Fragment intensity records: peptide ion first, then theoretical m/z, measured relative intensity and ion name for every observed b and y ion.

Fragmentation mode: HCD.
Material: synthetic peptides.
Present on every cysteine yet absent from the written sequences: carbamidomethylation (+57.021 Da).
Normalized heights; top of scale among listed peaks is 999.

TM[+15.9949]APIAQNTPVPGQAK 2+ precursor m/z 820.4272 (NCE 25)
147.113/24 y1
218.150/46 y2
249.090/267 b2
320.127/379 b3
346.208/8 y3
403.230/29 y4
417.180/20 b4
500.283/999 y5
530.264/123 b5
555.799/8 y11 2+
599.351/6 y6
601.301/126 b6
660.867/656 y13 2+
696.386/811 y14 2+
696.404/811 y7
729.360/81 b7
769.903/12 y15 2+
797.452/112 y8
843.403/52 b8
911.495/201 y9
944.451/134 b9
1039.553/208 y10
1110.590/288 y11
1140.572/335 b11
1223.674/34 y12
1320.727/479 y13
1391.764/182 y14
1422.705/31 b14

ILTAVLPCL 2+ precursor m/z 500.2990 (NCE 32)
132.102/333 y1
227.175/285 b2
292.133/307 y2
389.185/999 y3
498.329/312 b5
502.269/287 y4

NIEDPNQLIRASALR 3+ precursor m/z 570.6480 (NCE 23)
175.119/2 y1
228.134/146 b2
337.209/3 y6 2+
357.177/30 b3
450.293/4 y8 2+
472.204/16 b4
514.322/3 y9 2+
619.870/297 y11 2+
677.383/236 y12 2+
741.905/999 y13 2+
798.447/13 y14 2+

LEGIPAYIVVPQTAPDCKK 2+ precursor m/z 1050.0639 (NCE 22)
300.155/56 b3
413.239/110 b4
647.318/90 y5
744.393/70 b7
843.948/999 y15 2+
857.477/88 b8
929.001/105 y17 2+
956.545/80 b9
1044.514/523 y9
1055.614/199 b10
1143.583/81 y10
1242.651/134 y11
1355.735/58 y12
1686.888/163 y15

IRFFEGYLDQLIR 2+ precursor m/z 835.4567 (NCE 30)
175.119/441 y1
270.192/134 b2
288.203/49 y2
401.287/29 y3
417.261/35 b3
457.232/9 b7 2+
513.774/19 b8 2+
529.346/999 y4
564.329/27 b4
571.287/51 b9 2+
635.317/35 b10 2+
644.373/52 y5
691.859/29 b11 2+
693.372/197 b5
750.393/40 b6
757.457/56 y6
778.915/39 y12 2+
913.457/93 b7
920.520/43 y7
977.541/309 y8
1026.541/60 b8
1106.584/107 y9
1141.568/617 b9
1253.652/104 y10
1269.626/105 b10
1382.710/87 b11
1400.721/207 y11
1495.794/63 b12

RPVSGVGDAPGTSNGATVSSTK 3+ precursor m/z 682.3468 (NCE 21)
147.113/6 y1
248.160/11 y2
298.679/7 b6 2+
335.193/27 y3
384.704/91 b8 2+
420.222/207 b9 2+
422.225/102 y4
432.725/16 y9 2+
468.749/44 b10 2+
476.241/17 y10 2+
497.259/57 b11 2+
521.293/26 y5
526.765/34 y11 2+
547.783/94 b12 2+
591.299/34 b13 2+
596.352/22 b6
603.802/999 y13 2+
622.341/70 y6
639.320/118 y14 2+
648.321/66 b14 2+
653.373/16 b7
676.831/40 b15 2+
693.378/50 y7
712.350/42 b16 2+
750.399/126 y8
762.874/20 b17 2+
768.400/159 b8
803.389/38 y18 2+
812.408/31 b18 2+
839.437/692 b9
855.924/27 b19 2+
864.442/127 y9
951.474/117 y10
993.511/30 b11
1052.522/28 y11
1094.559/25 b12
1109.543/66 y12
1181.591/19 b13
1206.596/134 y13

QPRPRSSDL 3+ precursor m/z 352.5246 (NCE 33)
132.102/602 y1
247.129/123 y2
318.190/79 b5 2+
361.706/64 b6 2+
382.220/202 b3
405.222/413 b7 2+
462.736/999 b8 2+
464.254/429 y8 2+
479.272/93 b4
674.347/255 y6

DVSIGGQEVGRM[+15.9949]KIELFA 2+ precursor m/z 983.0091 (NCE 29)
215.103/390 b2
237.123/289 y2
302.135/922 b3
350.207/55 y3
415.219/100 b4
472.240/131 b5
479.250/79 y4
529.262/70 b6
592.334/37 y5
657.320/106 b7
687.346/135 b13 2+
718.882/26 y12 2+
720.429/42 y6
743.888/836 b14 2+
747.393/72 y13 2+
775.903/181 y14 2+
786.363/208 b8
808.409/999 b15 2+
832.445/167 y15 2+
864.951/638 b16 2+
867.464/105 y7
875.961/343 y16 2+
885.431/122 b9
925.496/275 y17 2+
938.485/553 b17 2+
1080.587/206 y9
1098.554/121 b11
1179.655/120 y10
1308.698/50 y11
1373.684/68 b13
1486.768/88 b14
1550.800/37 y14

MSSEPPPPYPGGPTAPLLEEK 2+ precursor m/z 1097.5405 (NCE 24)
276.155/10 y2
405.198/19 y3
435.154/11 b4
532.207/21 b5
629.260/22 b6
726.313/12 b7
728.419/55 y6
783.414/52 y15 2+
799.456/10 y7
831.940/66 y16 2+
880.467/999 y17 2+
944.988/19 y18 2+
986.429/45 b9
1208.652/79 y12
1466.662/26 b15
1468.768/24 y14
1565.821/55 y15
1662.874/58 y16
1759.927/30 y17

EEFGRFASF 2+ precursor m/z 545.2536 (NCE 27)
166.086/814 y1
253.118/794 y2
259.092/308 b2
324.155/26 y3
406.161/7 b3
416.211/196 y7 2+
419.198/4 b7 2+
462.714/29 b8 2+
471.224/14 y4
480.732/5 y8 2+
619.283/39 b5
627.325/57 y5
684.346/565 y6
766.352/32 b6
831.415/999 y7
837.389/229 b7
924.421/170 b8
960.457/41 y8

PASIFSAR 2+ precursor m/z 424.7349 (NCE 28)
169.097/397 b2
175.119/91 y1
246.156/15 y2
256.129/184 b3
333.188/74 y3
369.213/29 b4
480.257/367 y4
593.341/179 y5
680.373/999 y6
751.410/652 y7